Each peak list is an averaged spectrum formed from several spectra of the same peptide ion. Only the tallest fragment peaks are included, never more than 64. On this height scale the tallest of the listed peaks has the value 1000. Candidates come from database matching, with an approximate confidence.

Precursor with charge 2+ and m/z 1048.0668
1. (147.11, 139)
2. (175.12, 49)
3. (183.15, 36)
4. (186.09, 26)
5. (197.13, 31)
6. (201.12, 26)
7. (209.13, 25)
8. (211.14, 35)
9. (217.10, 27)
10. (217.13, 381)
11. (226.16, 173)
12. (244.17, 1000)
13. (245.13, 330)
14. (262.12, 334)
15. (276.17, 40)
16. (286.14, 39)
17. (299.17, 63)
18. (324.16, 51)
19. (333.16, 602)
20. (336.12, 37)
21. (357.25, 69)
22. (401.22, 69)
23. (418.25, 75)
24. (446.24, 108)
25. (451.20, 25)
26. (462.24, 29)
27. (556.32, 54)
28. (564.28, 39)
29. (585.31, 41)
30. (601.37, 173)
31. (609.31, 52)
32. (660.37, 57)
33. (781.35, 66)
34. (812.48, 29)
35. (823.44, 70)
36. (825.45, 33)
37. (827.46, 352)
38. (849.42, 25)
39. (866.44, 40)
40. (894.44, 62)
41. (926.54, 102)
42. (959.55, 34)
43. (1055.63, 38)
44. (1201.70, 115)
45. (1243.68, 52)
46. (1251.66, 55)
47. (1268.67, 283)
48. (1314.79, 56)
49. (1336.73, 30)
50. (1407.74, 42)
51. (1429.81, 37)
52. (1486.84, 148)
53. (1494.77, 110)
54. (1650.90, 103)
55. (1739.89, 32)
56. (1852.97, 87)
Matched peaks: y1 +K = 147.11, y2 +P = 244.17, y3 +I = 357.25, y5 +PF = 601.37, y7 +PE = 827.46, y8 +V = 926.54, y10 +FK = 1201.70, y11 +I = 1314.79, y12 +D = 1429.81, y13 +G = 1486.84, y14++ +Y = 825.45, b2 +FN = 262.12, b3 +A = 333.16, b4 +L = 446.24, b5 +Y = 609.31, b7 +GD = 781.35, b8 +I = 894.44, b11 +FKV = 1268.67, b13 +PE = 1494.77, y2-H2O = 226.16, b11-NH3 = 1251.66, a4 = 418.25, a8 = 866.44, int IP-CO = 183.15, int NA = 186.09, int VP = 197.13, int IP = 211.14, int PF-CO = 217.13, int PF = 245.13, int FK = 276.17, int GDI = 286.14, int NAL = 299.17, int PEP = 324.16, int YGD = 336.12, int NALY = 462.24
ID: FNALYGDIFKVPEPFIPK - almost certain
Molecular formula: C104H151N21O25
Intensity explained: 85%
Backbone bonds with an ion: 13 of 17
Order not shown by the fragments: F1-N2, F9-K10, P12-E13, P14-F15

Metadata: The sample derives from Escherichia coli. These are HCD spectra.